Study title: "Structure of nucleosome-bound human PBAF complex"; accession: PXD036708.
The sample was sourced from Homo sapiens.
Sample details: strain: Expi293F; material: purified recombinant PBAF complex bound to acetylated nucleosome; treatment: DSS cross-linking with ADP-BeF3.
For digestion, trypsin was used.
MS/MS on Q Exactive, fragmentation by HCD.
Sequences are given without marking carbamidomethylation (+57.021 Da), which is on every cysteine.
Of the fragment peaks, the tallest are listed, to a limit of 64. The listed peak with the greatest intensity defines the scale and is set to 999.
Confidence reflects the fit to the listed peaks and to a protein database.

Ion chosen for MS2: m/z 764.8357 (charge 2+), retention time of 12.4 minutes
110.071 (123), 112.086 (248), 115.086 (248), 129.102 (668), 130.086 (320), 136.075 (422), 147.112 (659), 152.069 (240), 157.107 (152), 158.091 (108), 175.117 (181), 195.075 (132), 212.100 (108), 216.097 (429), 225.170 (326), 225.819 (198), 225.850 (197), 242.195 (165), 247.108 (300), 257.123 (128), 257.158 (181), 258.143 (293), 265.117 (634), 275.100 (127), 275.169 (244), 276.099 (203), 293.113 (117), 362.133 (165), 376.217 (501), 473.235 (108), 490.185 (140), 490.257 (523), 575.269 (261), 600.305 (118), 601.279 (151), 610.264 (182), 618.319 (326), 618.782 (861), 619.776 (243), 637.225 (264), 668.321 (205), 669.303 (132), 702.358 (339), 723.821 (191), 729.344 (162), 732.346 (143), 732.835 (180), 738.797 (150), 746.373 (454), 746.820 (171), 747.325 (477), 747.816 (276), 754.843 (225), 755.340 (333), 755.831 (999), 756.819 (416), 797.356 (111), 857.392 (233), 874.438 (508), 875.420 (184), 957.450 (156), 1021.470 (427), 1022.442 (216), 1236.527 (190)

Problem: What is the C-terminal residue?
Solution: The residue is lysine (K).

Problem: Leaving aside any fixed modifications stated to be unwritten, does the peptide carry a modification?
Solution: Yes, it bears oxidation on M5.

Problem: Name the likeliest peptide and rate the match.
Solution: EYSQM[Oxidation]QQQNTQK
P(correct): 0.99

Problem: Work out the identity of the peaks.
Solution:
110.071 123 ?
112.086 248 ?
115.086 248 ?
129.102 668 y1-H2O
130.086 320 y1-NH3
136.075 422 Imm-Y
147.112 659 y1
152.069 240 ?
157.107 152 ?
158.091 108 ?
175.117 181 ?
195.075 132 ?
212.100 108 ?
216.097 429 internal SQ
225.170 326 ?
225.819 198 ?
225.850 197 ?
242.195 165 ?
247.108 300 ?
257.123 128 internal QQ
257.158 181 y2-H2O
258.143 293 y2-NH3
265.117 634 a2
275.100 127 b2-H2O
275.169 244 y2
276.099 203 internal QM[Oxidation]
293.113 117 b2
362.133 165 b3-H2O
376.217 501 y3
473.235 108 y4-NH3
490.185 140 b4-H2O
490.257 523 y4
575.269 261 y9++
600.305 118 y5-H2O
601.279 151 ?
610.264 182 y10-NH3++
618.319 326 y5
618.782 861 y10++
619.776 243 ?
637.225 264 b5-H2O
668.321 205 ?
669.303 132 ?
702.358 339 ?
723.821 191 ?
729.344 162 y6-NH3
732.346 143 ?
732.835 180 p-CH4SO++
738.797 150 ?
746.373 454 y6
746.820 171 ?
747.325 477 ?
747.816 276 ?
754.843 225 ?
755.340 333 ?
755.831 999 p-H2O++
756.819 416 ?
797.356 111 ?
857.392 233 ?
874.438 508 y7
875.420 184 ?
957.450 156 ?
1021.470 427 y8
1022.442 216 ?
1236.527 190 ?